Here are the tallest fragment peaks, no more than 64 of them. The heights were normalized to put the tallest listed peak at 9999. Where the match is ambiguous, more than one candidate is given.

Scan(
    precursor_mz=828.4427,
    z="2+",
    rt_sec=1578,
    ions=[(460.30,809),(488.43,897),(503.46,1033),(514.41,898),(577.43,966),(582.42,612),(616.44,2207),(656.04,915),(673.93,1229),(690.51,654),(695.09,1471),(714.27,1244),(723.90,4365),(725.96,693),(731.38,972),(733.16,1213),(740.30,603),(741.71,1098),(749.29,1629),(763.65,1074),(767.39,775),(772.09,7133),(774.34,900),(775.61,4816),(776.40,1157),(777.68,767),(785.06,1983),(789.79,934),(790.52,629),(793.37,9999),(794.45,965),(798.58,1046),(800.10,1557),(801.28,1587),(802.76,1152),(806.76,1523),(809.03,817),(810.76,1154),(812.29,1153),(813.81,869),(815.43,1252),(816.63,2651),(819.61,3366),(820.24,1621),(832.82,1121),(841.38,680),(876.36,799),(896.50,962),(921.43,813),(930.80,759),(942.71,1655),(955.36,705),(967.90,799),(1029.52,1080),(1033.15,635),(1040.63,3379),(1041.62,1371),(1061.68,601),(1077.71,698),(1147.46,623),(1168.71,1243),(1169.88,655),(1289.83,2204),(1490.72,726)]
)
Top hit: IPGGYKPSTAAVFGYK - 99%
Mods: none
Bond coverage: 7 of 15
From protein: Nitroreductase (B2M23_20350, A0AAC9QYD2)
Position in protein: 151-166
Protein's organism: Eubacterium limosum
Measured neutral mass: 1654.871 Da
Residues the ladder does not order: P2-G3, G4-Y5, P7-V12, Y15-K16
Ions assigned: 514.41 y_4+ | 1040.63 y_10+ | 1168.71 y_11+ | 695.09 y_13++ | 772.09 y_15++ | 488.43 b_5+ | 616.44 b_6+ | 1289.83 b_13+ | 673.93 b_14++ | 460.30 a_5+ | 819.61 precursor-H2O++ | 1041.62 y_10+ isotope | 1169.88 y_11+ isotope

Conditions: The sample comes from Eubacterium limosum. Experimental condition: strain: ATCC 8486; material: cells; medium: defined medium with 50 mM proline betaine; treatment: growth substrate proline betaine. Protease: trypsin. Measurements were performed with Orbitrap Fusion as the instrument. Expect fragment mass errors of up to 0.5 m/z.